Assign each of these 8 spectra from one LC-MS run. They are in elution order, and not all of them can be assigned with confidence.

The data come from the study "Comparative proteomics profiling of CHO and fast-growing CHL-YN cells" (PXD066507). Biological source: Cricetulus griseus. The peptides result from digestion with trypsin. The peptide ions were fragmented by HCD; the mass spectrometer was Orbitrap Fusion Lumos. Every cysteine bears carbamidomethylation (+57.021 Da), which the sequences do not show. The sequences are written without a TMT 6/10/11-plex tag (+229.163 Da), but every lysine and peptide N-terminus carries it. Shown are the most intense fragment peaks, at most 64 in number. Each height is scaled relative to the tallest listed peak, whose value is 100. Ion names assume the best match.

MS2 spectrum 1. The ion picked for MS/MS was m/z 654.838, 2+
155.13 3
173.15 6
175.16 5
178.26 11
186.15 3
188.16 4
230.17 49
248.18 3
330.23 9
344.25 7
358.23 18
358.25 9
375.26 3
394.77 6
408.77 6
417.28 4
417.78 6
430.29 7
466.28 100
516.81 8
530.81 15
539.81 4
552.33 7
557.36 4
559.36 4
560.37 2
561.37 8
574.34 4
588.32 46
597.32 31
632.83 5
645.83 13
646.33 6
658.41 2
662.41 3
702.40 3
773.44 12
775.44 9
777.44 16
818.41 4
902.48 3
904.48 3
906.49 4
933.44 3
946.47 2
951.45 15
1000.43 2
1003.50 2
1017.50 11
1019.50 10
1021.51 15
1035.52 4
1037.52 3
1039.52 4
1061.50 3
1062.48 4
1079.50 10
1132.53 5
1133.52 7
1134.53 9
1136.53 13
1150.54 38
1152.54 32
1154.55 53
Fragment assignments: y6 951.45, b1 358.23, b4++ 466.28, b5++ 530.81, b6++ 588.32, y6-H2O 933.44, a1 330.23, precursor-H2O++ 645.83, precursor-NH3++ 646.33, internal KTD 574.34, cleaved tag 230.17
Peptide matches:
#1 QKTDEDD, probability 0.80

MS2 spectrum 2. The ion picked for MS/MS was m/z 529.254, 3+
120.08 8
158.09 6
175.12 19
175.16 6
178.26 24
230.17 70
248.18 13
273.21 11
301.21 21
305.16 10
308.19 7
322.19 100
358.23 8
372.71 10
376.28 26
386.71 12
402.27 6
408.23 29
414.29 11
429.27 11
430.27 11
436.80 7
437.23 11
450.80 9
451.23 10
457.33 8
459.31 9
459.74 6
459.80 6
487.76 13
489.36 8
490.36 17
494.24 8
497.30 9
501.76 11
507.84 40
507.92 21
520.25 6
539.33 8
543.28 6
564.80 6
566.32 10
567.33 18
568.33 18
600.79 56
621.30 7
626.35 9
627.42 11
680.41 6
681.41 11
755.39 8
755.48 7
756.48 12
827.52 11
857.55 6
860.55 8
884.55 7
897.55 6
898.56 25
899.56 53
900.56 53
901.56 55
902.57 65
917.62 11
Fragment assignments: y1 175.12, y2 322.19, b4++ 386.71, b5++ 451.23, b6++ 501.76, y1-NH3 158.09, y2-NH3 305.16, y4-CH4SO 520.25, y5-CH4SO 621.30, b2-NH3 497.30, b3-NH3 626.35, b4-NH3 755.39, precursor-CH4SO+++ 507.92, imm(F) 120.08, cleaved tag 230.17
Peptide matches:
#1 RQEEETM(+15.99)DFR, probability 0.98
PTMs: oxidation on M7; Formula: C62[13C]4H105N18[15N]O24S; Share of listed intensity explained: 28%

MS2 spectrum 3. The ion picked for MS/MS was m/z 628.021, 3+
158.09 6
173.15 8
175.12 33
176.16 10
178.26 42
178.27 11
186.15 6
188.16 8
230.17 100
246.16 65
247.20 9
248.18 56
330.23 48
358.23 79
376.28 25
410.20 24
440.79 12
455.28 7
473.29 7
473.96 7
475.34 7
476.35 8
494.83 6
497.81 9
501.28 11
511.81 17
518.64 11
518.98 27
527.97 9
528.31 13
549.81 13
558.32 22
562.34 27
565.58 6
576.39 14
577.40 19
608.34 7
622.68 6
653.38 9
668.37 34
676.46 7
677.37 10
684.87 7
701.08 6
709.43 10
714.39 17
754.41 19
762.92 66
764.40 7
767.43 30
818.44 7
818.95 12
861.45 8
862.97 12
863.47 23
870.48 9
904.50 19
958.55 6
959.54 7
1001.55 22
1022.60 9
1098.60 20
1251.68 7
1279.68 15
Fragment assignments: y1 175.12, y2 246.16, y6 668.37, y10++ 558.32, y13++ 714.39, y14++ 762.92, b1 358.23, b2 455.28, b4 653.38, b5 767.43, b13++ 818.95, y1-NH3 158.09, y8-NH3 904.50, y9-NH3 1001.55, y9-NH3++ 501.28, y10-NH3 1098.60, y10-NH3++ 549.81, y14-NH3++ 754.41, a1 330.23, internal PPTN 410.20, cleaved tag 230.17
Peptide matches:
#1 QPPTNPPPRPPVEAR, probability 0.99
PTMs: only the fixed ones; Formula: C81[13C]4H137N24[15N]O23; Share of listed intensity explained: 55%

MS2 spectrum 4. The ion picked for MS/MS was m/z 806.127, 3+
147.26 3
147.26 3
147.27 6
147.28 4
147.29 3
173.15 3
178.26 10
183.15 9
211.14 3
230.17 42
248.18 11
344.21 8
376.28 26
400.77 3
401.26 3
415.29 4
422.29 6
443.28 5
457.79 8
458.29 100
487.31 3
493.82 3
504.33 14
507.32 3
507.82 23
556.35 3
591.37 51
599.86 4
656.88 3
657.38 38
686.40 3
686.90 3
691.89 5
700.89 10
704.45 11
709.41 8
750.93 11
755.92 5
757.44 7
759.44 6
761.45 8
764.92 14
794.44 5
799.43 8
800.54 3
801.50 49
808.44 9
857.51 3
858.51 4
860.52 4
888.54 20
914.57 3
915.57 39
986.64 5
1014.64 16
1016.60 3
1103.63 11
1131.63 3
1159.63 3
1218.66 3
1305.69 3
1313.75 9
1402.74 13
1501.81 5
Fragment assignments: y1 376.28, y2 504.33, y3 591.37, y4 704.45, y5 801.50, y5++ 401.26, y6 888.54, y7 1016.60, y8 1103.63, y9 1218.66, y10 1305.69, y11 1402.74, y12 1501.81, b1 344.21, b2 443.28, b3 800.54, b3++ 400.77, b4 915.57, b4++ 458.29, b5 1014.64, b5++ 507.82, b6++ 556.35, b7++ 599.86, b8 1313.75, b8++ 657.38, b9++ 700.89, b10++ 764.92, b11++ 808.44, y2-NH3 487.31, b9-H2O++ 691.89, b10-H2O++ 755.92, b11-H2O++ 799.43, a2 415.29, a5 986.64, internal PI-CO 183.15, internal PI 211.14, cleaved tag 230.17
Peptide matches:
#1 NVKDVPSDSQSPISQK, probability 0.99
PTMs: only the fixed ones; Formula: C96[13C]12H181N24[15N]3O34; Share of listed intensity explained: 81%

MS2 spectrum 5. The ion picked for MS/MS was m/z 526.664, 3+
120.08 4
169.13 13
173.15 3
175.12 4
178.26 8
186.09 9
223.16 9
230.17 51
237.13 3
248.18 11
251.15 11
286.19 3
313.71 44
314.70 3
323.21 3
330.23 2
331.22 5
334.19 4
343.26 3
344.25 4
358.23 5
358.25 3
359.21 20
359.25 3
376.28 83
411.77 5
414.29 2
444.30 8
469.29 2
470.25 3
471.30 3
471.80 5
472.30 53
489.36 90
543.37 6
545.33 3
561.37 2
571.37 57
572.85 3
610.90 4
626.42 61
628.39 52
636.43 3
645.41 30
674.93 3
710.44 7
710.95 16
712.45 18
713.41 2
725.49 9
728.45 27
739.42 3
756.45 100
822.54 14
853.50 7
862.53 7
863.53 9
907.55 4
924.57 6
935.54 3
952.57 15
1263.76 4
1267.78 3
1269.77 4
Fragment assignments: y1 376.28, y2 489.36, y3 626.42, y3++ 313.71, y4 725.49, y5 822.54, y5++ 411.77, b1 359.21, b2 472.30, b3 571.37, b4 628.39, b5 756.45, b6 853.50, b7 952.57, y1-NH3 359.25, y8-NH3++ 545.33, b5-NH3 739.42, b7-NH3 935.54, a1 331.22, a2 444.30, a3 543.37, a5 728.45, a7 924.57, internal GQ 186.09, internal HL-CO 223.16, internal VH 237.13, internal HL 251.15, internal PVH 334.19, cleaved tag 230.17
Peptide matches:
#1 ELVGQPVHLK, probability 0.99
PTMs: only the fixed ones; Formula: C67[13C]8H126N16[15N]2O18; Share of listed intensity explained: 79%

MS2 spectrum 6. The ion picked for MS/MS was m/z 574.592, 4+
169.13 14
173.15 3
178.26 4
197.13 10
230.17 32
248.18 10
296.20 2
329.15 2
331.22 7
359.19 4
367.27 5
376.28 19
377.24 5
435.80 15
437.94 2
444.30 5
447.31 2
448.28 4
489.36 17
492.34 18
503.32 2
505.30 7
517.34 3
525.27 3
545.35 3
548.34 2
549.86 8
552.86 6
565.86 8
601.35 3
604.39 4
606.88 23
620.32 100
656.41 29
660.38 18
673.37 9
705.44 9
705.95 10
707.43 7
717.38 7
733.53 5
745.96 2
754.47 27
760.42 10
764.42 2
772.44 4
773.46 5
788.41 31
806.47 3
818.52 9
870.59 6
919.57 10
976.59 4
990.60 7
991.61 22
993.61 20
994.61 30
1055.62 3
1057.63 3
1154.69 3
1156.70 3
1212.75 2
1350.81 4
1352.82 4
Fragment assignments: y1 376.28, y2 733.53, y2++ 367.27, y3 870.59, y3++ 435.80, y4++ 492.34, y5++ 549.86, y6 1212.75, y6++ 606.88, y7++ 656.41, y7+++ 437.94, y8++ 705.95, y9++ 754.47, y9+++ 503.32, b1 377.24, b2 448.28, b3 505.30, b4 620.32, b5 717.38, b6 788.41, y9-NH3++ 745.96, a6 760.42, internal PV-CO 169.13, internal PV 197.13, internal PVV 296.20, internal VND 329.15, internal PVVND 525.27, cleaved tag 230.17
Peptide matches:
#1 FAGDPAPVVNDIHKK, probability 0.99
PTMs: only the fixed ones; Formula: C97[13C]12H174N23[15N]3O27; Share of listed intensity explained: 61%

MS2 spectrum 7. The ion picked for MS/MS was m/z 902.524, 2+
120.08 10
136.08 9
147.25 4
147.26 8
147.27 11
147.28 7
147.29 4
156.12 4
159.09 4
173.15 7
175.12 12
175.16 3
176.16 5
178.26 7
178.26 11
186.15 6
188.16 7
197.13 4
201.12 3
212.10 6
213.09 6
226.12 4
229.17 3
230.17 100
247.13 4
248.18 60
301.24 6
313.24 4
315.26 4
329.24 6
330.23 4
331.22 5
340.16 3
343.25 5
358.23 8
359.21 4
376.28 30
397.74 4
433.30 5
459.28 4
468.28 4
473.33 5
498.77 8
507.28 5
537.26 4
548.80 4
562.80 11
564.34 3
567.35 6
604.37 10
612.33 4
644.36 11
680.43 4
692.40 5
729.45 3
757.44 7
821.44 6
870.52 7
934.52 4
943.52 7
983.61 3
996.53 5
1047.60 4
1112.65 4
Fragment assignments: y1 376.28, y2 433.30, y3 564.34, y4 692.40, y5 821.44, y6 934.52, y7 1047.60, b1 358.23, b2 459.28, b4 644.36, b5 757.44, b6 870.52, b7 983.61, b8 1112.65, a1 330.23, a5 729.45, cleaved tag 230.17
Peptide matches:
#1 QTGQILLEQMGK, probability 0.99
PTMs: only the fixed ones; Formula: C73[13C]8H140N18[15N]2O23S; Share of listed intensity explained: 39%

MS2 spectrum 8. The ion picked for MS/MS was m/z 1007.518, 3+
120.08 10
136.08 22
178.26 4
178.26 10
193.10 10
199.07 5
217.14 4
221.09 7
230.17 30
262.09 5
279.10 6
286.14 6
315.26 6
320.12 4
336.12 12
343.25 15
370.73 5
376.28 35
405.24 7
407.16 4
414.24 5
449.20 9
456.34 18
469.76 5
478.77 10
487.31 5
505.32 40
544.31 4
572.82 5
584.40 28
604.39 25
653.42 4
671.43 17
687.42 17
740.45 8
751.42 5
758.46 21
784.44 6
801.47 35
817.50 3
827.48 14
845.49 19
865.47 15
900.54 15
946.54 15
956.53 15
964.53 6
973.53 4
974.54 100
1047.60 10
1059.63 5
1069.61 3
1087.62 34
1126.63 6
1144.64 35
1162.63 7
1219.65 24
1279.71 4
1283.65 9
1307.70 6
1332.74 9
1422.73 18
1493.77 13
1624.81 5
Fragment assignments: y1 376.28, y2 505.32, y3 604.39, y4 751.42, y5 865.47, y6 964.53, y9 1283.65, b1 343.25, b2 456.34, b3 584.40, b4 671.43, b5 758.46, b6 845.49, b7 974.54, b8 1087.62, b9 1144.64, b10 1307.70, b11 1422.73, b12 1493.77, b13 1624.81, y2-H2O 487.31, y4-CH4SO 687.42, y5-CH4SO 801.47, y6-CH4SO 900.54, y7-CH4SO 1047.60, y8-CH4SO 1162.63, y9-CH4SO 1219.65, y10-CH4SO 1332.74, b4-H2O 653.42, b5-H2O 740.45, b6-H2O 827.48, b7-H2O 956.53, b8-H2O 1069.61, b9-H2O 1126.63, a1 315.26, a6 817.50, a7 946.54, a8 1059.63, a10 1279.71, internal GY-CO 193.10, internal GY 221.09, internal NM(+15.99) 262.09, internal YD 279.10, internal LGD 286.14, internal GDF 320.12, internal GYD 336.12, internal GYDA 407.16, internal IGYD 449.20, imm(F) 120.08, imm(Y) 136.08, cleaved tag 230.17
Peptide matches:
#1 ILQSSSEIGYDAMLGDFVNM(+15.99)VEK, probability 0.99
PTMs: oxidation on M20; Formula: C127[13C]8H216N28[15N]2O43S2; Share of listed intensity explained: 92%